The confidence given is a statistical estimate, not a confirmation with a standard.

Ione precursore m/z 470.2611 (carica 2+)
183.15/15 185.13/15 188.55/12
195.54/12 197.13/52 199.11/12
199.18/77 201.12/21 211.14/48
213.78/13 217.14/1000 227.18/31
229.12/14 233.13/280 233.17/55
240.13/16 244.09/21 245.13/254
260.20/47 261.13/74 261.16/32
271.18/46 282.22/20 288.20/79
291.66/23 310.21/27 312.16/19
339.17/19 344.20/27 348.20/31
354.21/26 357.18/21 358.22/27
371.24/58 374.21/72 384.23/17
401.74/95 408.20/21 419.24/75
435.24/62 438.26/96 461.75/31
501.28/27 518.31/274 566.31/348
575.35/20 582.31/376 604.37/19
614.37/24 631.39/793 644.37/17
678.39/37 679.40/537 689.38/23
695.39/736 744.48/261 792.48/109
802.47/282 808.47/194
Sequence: MLLFM(ox)IR, 99%
Molecular formula: C43H74N10O9S2
Calculated mass: 938.5082 Da
Error: -0.6 ppm
Share of listed intensity explained: 69%
Species: Saccharomyces cerevisiae
Observed mass: 938.508 Da
Peaks accounted for: int(LL-CO) (199.18), a2 (217.14), int(LL) (227.18), int(M(ox)I-CO) (233.13), int(LF-CO) (233.17), b2 (245.13), int(M(ox)I) (261.13), int(LF) (261.16), y2-NH3 (271.18), y2 (288.20), y4²⁺ (291.66), y5²⁺ (348.20), b3 (358.22), y3-CH4SO (371.24), int(LFM(ox)) (408.20), y3 (435.24), p-CH4SO²⁺ (438.26), p-NH3²⁺ (461.75), y4-CH4SO (518.31), y4 (582.31), y5-CH4SO (631.39), y5 (695.39), y6-CH4SO (744.48), y6 (808.47)

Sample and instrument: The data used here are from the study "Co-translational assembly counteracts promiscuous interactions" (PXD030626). Sample origin: Saccharomyces cerevisiae. Sample details: material: affinity pull-down eluate. Digest: trypsin. The experiment used Orbitrap Fusion Lumos as its mass spectrometer. Fragments with a clear isotope pattern were recalculated as singly charged ions.